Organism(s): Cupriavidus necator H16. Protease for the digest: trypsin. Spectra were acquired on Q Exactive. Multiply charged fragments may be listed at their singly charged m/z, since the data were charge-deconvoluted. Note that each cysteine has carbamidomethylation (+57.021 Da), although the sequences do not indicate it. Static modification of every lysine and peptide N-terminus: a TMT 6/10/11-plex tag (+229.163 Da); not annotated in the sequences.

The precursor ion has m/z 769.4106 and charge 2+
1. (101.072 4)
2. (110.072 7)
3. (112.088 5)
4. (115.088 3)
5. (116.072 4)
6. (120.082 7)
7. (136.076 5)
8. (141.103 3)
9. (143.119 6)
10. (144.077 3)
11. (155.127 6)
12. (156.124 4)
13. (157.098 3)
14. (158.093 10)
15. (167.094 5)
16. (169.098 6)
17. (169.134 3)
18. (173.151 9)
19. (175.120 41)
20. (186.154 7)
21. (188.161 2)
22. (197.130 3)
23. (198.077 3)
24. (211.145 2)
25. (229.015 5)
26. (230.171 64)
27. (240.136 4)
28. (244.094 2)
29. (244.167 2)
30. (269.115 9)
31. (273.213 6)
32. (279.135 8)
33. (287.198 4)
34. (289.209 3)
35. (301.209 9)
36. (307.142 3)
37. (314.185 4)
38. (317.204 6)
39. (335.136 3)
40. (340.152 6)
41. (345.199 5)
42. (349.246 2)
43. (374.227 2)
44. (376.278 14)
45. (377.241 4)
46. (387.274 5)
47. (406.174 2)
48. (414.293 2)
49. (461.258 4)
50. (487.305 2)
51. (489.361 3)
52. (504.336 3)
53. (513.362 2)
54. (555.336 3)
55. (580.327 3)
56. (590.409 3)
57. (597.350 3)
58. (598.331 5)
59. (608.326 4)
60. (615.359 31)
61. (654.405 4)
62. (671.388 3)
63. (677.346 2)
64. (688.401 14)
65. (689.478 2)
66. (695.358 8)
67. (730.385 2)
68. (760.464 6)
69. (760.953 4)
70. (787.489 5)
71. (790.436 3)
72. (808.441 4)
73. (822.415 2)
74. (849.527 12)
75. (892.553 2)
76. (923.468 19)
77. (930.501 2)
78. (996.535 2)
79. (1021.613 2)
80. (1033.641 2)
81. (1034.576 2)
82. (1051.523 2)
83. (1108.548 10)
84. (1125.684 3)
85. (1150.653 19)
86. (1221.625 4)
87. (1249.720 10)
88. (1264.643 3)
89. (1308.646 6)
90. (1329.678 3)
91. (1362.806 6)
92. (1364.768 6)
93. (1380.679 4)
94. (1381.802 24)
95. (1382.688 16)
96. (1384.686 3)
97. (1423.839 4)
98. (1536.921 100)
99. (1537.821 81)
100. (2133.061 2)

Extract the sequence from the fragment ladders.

The neutral mass calculated from the precursor m/z 769.4106 and charge 2+ is 1536.807 Da.

Starting from water plus a proton (19.018), the y series reads from the C-terminus:
y1 175.120: +156.102 = R
y? 487.305: +312.185 = a gap consistent with R + R
y? 615.359: +128.054 = Q
y? 730.385: +115.026 = D
y? 930.501: +200.116 = a gap (could be L/I + S, or T + V, in either order)
y? 1221.625: +291.124 = a gap (could be Q + Y, in either order)
Subtract the last y ion from the whole peptide (MH+): 316.19 = S with the terminal +229.16

Reading from the N-terminal end, the b series starts at a proton (1.007):
b1 317.204: +316.197 = S with the terminal +229.16
b2 374.227: +57.023 = G
b3 461.258: +87.031 = S
b4 608.326: +147.068 = F
b5 695.358: +87.032 = S
b6 808.441: +113.083 = L/I
b7 923.468: +115.027 = D
b8 1051.523: +128.055 = Q
b9 1108.548: +57.025 = G
b? 1264.643: +156.095 = a gap (could be R, or G + V, in either order)
MH+ minus water minus the last b ion: 255.16 = a gap (could be R + V, in either order)

Across the two ladders, b 1264.643 to the complement of y 175.120: 99.06 = V

Together the steps give SGSFSLDQG[gap 156.095]VR, with each open stretch written as its mass. L is written for L/I.

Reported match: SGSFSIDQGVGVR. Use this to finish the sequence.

VG accounts for the 156.095 gap (calc. 156.090).
Its calculated mass is 1536.810 Da, and the precursor gives 1536.807.

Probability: 0.99
Identified fragments:
imm. Q: 101.072
imm. R-NH3: 112.088
imm. F: 120.082
y1-NH3+: 158.093
y1+: 175.120
whole tag: 230.171
a1+: 289.209
y3-NH3+: 314.185
b1+: 317.204
b2+: 374.227
b3+: 461.258
y5+: 487.305
a4+: 580.327
y6-NH3+: 598.331
b4+: 608.326
y6+: 615.359
b5-H2O+: 677.346
b5+: 695.358
y7+: 730.385
b6-H2O+: 790.436
b6+: 808.441
b7+: 923.468
y9+: 930.501
b8+: 1051.523
b9+: 1108.548
y12+: 1221.625
b11+: 1264.643
p+: 1537.821